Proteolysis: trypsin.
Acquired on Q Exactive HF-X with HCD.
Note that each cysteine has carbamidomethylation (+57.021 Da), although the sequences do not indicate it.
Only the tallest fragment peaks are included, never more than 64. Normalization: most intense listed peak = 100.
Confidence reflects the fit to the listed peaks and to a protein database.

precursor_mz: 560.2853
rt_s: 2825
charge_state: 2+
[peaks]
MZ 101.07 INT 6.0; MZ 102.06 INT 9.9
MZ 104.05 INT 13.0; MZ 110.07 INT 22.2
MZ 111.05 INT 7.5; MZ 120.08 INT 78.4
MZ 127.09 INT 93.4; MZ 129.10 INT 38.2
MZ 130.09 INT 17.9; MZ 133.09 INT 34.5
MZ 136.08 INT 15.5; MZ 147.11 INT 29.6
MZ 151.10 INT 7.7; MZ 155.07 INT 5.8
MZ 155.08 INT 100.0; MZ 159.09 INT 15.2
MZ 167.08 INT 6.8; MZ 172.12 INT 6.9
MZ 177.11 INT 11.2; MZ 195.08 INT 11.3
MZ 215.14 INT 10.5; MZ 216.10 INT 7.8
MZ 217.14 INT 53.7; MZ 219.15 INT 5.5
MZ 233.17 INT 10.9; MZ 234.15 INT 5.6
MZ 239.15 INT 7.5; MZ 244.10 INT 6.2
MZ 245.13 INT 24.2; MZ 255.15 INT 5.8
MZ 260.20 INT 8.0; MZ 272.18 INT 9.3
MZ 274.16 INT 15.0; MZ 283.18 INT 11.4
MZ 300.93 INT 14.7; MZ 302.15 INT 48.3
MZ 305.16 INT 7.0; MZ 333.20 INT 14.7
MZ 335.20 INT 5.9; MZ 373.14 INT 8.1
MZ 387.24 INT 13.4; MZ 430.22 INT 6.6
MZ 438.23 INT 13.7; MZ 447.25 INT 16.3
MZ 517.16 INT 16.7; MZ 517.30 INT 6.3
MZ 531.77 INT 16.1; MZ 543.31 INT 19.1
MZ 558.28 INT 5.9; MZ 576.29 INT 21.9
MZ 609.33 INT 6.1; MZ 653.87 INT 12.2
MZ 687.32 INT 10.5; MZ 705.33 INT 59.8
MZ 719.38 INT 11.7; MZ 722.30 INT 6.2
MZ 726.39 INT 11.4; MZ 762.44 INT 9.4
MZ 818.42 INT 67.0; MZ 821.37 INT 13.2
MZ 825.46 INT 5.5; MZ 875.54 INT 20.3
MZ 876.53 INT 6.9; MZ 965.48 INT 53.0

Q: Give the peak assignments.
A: y1 +K (147.11), y2 +W (333.20), y3 +N (447.25), y4 +E (576.29), y5 +E (705.33), y6 +L (818.42), y7 +F (965.48), y8++ +P (531.77), b2 +GP (155.08), b3 +F (302.15), y1-H2O (129.10), y1-NH3 (130.09), y3-NH3 (430.22), y4-H2O (558.28), y5-H2O (687.32), a2 (127.09), a3 (274.16), internal EN-CO (216.10), internal EN (244.10), internal PF (245.13), internal EEN (373.14), imm E (102.06), imm F (120.08), imm W (159.09)

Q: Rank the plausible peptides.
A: GPFLEENWK
Estimated confidence: secure

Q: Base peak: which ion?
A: m/z 155.08 = b2; the first 2 residues (GP), charge 1+.

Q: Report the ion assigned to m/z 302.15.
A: m/z 302.15 = b3; the first 3 residues (GPF), charge 1+.

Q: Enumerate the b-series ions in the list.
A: b2 and b3.